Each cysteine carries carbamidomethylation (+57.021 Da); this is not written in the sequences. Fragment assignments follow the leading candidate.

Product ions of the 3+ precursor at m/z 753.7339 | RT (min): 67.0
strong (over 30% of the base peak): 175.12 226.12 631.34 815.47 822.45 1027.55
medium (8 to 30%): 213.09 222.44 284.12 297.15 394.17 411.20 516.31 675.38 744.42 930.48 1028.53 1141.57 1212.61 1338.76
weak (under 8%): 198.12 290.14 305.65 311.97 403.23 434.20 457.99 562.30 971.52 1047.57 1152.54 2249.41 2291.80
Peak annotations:
- 175.12: y1
- 290.14: y2
- 403.23: y3
- 516.31: y4
- 631.34: y5
- 744.42: y6
- 815.47: y7
- 930.48: y8
- 1027.55: y9
- 1141.57: y10
- 1212.61: y11
- 562.30: b5
- 675.38: b6
- 822.45: b7
- 1047.57: b9
- 198.12: b2-H2O
- 213.09: internal PD
- 226.12: internal PQ
- 284.12: internal PDA
- 297.15: internal PQA
- 411.20: internal PQAN
- 434.20: internal SFQA
Assignment: KSFQALFPQANPDALDLLDR
Estimated confidence: 0.99
Other possibilities: none in contention
Modified residues: none
Molecular formula: C102H159N27O31
Explained intensity: 82%
Bonds covered: 14 of 19
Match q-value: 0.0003
Taxon: Sordaria macrospora
Measured neutral mass: 2258.180 Da
Residues the ladder does not order: K1-A5, P8-Q9

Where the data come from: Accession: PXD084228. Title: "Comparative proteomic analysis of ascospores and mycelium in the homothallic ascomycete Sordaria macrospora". Derived from Sordaria macrospora. The proteins were cleaved with trypsin. Peptides were fragmented with HCD and the spectra were recorded on Q Exactive HF.